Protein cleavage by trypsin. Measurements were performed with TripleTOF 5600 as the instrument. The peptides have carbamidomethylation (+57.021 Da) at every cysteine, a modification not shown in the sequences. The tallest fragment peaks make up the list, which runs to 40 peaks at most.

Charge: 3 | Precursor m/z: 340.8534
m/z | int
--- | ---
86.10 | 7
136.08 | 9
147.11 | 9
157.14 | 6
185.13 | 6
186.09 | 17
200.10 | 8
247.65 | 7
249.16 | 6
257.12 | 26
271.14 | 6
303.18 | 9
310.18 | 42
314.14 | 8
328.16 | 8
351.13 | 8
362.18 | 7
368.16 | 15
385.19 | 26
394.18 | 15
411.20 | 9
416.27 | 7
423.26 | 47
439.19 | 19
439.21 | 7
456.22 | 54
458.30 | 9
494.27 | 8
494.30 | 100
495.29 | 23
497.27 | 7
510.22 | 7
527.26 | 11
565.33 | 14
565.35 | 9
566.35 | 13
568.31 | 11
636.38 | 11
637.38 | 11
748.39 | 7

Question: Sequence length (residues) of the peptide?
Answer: Its length is 10 residues.

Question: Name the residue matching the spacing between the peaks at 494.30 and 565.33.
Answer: Gap: 71.03 | Match: alanine (A) | Residue mass: 71.04

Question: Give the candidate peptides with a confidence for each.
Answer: ANAQAAALYK 0.99

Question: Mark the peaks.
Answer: 147.11 (y1), 310.18 (y2), 423.26 (y3), 494.30 (y4), 247.65 (y4(2+)), 565.33 (y5), 636.38 (y6), 186.09 (b2), 257.12 (b3), 385.19 (b4), 456.22 (b5), 527.26 (b6), 368.16 (b4-17), 439.19 (b5-17), 185.13 (internal AL), 200.10 (internal AQ), 271.14 (internal AQA), 86.10 (imm(L/I)), 136.08 (imm(Y))

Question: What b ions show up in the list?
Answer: b2, b3, b4, b5 and b6.

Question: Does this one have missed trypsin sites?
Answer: No.